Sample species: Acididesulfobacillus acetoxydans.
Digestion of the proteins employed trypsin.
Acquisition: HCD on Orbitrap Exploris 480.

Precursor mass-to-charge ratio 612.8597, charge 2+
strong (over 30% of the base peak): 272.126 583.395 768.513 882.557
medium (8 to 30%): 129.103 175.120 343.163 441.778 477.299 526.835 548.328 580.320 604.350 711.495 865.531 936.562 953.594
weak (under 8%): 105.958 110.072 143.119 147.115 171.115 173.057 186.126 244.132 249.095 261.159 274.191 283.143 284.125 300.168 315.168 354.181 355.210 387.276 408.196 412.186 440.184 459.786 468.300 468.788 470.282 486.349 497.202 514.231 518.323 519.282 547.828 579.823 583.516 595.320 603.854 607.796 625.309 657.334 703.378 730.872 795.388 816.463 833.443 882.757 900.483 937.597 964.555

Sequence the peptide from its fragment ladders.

The 2+ precursor ion, m/z 612.8597, has neutral mass 1223.705 Da.

y ladder, starting at 19.018 for water plus a proton, read from the C-terminus:
y1 175.120: +156.102 = R
y2 274.191: +99.071 = V
y3 387.276: +113.085 = L/I
y4 486.349: +99.073 = V
y5 583.395: +97.046 = P
y6 711.495: +128.100 = K
y7 768.513: +57.018 = G
y8 882.557: +114.044 = N
y9 953.594: +71.037 = A
Gap between the last y ion and the whole peptide (MH+): 271.12 = tentatively D + R, order unknown

The b ladder begins at 1.007 (a proton) and is read from the N-terminus:
b2 173.057: +172.050 = tentatively D + G, order unknown
b3 272.126: +99.069 = V
b4 343.163: +71.037 = A
b6 514.231: +171.068 = tentatively G + N, order unknown

Reading, N- to C-terminus: [gap 172.050]VANGKPVLVR (unresolved stretches are given as masses). L = Leu or Ile.

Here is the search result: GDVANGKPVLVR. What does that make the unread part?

GD weighs 172.048, for the gap of 172.050.
Peptide mass: 1223.699 Da (calculated).

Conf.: 99%
What each peak is: 143.119 = VA-CO internal | 171.115 = VA internal | 173.057 = b2 | 175.120 = y1 | 186.126 = GK internal | 244.132 = a3 | 272.126 = b3 | 274.191 = y2 | 300.168 = NGK internal | 315.168 = a4 | 343.163 = b4 | 387.276 = y3 | 440.184 = b5-NH3 | 441.778 = y8(2+) | 468.788 = y9-NH3(2+) | 477.299 = y9(2+) | 486.349 = y4 | 497.202 = b6-NH3 | 514.231 = b6 | 518.323 = y10-NH3(2+) | 526.835 = y10(2+) | 583.395 = y5 | 603.854 = parent-H2O(2+) | 604.350 = parent-NH3(2+) | 625.309 = b7-NH3 | 711.495 = y6 | 768.513 = y7 | 865.531 = y8-NH3 | 882.557 = y8 | 936.562 = y9-NH3 | 953.594 = y9